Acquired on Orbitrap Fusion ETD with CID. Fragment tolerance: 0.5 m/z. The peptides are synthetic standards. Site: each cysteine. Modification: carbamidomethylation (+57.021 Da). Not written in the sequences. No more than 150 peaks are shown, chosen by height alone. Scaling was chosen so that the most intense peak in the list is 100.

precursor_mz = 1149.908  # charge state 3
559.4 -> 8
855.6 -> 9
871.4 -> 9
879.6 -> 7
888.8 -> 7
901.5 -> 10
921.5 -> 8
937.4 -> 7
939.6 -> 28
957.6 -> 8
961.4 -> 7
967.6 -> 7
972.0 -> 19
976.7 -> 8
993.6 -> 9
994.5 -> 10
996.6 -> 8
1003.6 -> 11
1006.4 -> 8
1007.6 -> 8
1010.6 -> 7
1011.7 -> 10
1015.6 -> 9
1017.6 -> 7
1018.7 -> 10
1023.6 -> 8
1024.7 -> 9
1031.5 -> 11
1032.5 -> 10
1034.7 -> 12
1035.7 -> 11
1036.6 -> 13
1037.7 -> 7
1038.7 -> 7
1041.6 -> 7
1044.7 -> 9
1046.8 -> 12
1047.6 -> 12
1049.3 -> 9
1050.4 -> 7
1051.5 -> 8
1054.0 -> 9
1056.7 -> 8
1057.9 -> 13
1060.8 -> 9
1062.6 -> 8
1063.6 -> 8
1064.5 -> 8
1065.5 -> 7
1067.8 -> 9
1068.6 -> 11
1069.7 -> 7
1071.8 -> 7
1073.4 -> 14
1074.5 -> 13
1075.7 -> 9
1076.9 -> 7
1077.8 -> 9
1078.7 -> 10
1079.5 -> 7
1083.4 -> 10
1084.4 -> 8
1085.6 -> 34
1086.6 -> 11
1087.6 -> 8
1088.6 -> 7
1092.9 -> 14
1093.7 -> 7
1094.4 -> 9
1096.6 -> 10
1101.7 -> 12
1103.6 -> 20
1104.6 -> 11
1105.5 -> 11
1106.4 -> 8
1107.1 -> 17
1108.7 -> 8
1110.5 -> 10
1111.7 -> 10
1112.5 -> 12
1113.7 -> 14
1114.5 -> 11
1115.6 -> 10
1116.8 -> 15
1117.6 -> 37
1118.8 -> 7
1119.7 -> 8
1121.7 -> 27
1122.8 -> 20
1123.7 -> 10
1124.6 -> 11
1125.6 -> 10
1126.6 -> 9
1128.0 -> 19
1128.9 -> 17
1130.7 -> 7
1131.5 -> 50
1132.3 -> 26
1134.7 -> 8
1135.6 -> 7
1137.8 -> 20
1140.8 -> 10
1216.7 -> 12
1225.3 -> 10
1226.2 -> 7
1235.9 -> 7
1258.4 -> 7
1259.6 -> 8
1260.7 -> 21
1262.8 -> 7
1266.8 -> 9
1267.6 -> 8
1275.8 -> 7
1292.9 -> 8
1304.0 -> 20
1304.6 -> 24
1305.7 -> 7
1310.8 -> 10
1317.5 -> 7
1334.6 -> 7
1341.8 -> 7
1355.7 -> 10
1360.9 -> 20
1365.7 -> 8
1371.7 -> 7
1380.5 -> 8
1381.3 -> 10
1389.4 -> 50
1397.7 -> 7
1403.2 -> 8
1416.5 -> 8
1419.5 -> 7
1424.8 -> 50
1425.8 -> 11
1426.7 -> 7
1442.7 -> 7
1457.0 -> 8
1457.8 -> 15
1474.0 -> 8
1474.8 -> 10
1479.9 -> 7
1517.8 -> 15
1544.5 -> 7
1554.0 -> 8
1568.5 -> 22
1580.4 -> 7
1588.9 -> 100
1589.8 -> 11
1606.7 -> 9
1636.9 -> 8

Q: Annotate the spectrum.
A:
m/z 1588.9: b31²⁺
m/z 1389.4: y26²⁺
m/z 1424.8: y27²⁺
m/z 939.6: y17²⁺
m/z 1568.5: y30²⁺
m/z 1260.7: y23²⁺
m/z 1360.9: y25²⁺
m/z 1103.6: y20²⁺
m/z 1517.8: y29²⁺
m/z 1225.3: y22²⁺
m/z 1355.7: b14
m/z 1442.7: b15

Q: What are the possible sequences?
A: NVVTSVAGLSAQDISQPLQNSFIHTGHGDSDPR - high

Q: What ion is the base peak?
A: m/z 1588.9: b31²⁺, the first 31 residues (NVVTSVAGLSAQDISQPLQNSFIHTGHGDSD), charge 2+.

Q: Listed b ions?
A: b14, b15 and b31.